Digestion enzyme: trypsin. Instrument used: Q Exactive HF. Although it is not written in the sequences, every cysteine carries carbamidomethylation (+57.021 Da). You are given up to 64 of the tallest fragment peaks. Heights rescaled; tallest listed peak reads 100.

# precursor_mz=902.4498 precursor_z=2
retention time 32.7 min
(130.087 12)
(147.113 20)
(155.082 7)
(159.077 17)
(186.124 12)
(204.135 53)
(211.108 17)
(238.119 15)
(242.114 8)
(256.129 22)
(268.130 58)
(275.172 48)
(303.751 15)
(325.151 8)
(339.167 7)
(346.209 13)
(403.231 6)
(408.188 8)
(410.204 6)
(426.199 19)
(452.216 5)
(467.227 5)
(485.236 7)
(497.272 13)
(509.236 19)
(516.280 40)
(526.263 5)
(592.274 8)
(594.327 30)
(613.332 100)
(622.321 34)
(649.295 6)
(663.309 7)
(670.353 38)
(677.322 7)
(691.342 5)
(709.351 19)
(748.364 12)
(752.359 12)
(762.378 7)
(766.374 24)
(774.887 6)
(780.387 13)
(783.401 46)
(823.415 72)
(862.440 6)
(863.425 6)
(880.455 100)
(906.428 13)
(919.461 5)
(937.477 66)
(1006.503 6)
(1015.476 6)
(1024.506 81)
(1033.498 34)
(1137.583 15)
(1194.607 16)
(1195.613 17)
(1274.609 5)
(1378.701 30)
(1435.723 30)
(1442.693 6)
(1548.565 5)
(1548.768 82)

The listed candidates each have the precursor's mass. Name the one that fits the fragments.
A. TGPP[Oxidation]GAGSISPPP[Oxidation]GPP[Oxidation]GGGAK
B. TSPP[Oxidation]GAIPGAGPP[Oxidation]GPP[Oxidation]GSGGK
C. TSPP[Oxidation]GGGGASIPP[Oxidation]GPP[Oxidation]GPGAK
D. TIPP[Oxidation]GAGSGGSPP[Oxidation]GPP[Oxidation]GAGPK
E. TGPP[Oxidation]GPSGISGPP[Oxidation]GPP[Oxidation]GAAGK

E (TGPP[Oxidation]GPSGISGPP[Oxidation]GPP[Oxidation]GAAGK). Tally of matched b and y ions: 10 for A, 2 for B, 2 for C, 1 for D and 23 for E.

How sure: 0.90
Fragment matches:
- 147.113: y1+
- 204.135: y2+
- 275.172: y3+
- 346.209: y4+
- 403.231: y5+
- 516.280: y6+
- 613.332: y7+
- 670.353: y8+
- 783.401: y9+
- 880.455: y10+
- 937.477: y11+
- 1024.506: y12+
- 1137.583: y13+
- 1194.607: y14+
- 1378.701: y16+
- 1435.723: y17+
- 1548.768: y18+
- 774.887: y18++
- 823.415: y19++
- 159.077: b2+
- 256.129: b3+
- 426.199: b5+
- 780.387: b9+
- 130.087: y1-NH3+
- 186.124: y2-H2O+
- 766.374: y9-NH3+
- 863.425: y10-NH3+
- 1006.503: y12-H2O+
- 238.119: b3-H2O+
- 408.188: b5-H2O+
- 592.274: b7-H2O+
- 649.295: b8-H2O+
- 762.378: b9-H2O+
- 906.428: b11-H2O+
- 155.082: internal GP
- 211.108: internal PP[Oxidation]
- 242.114: internal GPS
- 268.130: internal GPP[Oxidation]
- 325.151: internal GPP[Oxidation]G
- 339.167: internal PP[Oxidation]GA
- 410.204: internal PP[Oxidation]GAA
- 452.216: internal PP[Oxidation]GPS
- 467.227: internal PP[Oxidation]GAAG
- 509.236: internal PP[Oxidation]GPSG
- 1195.613: y14+ 13C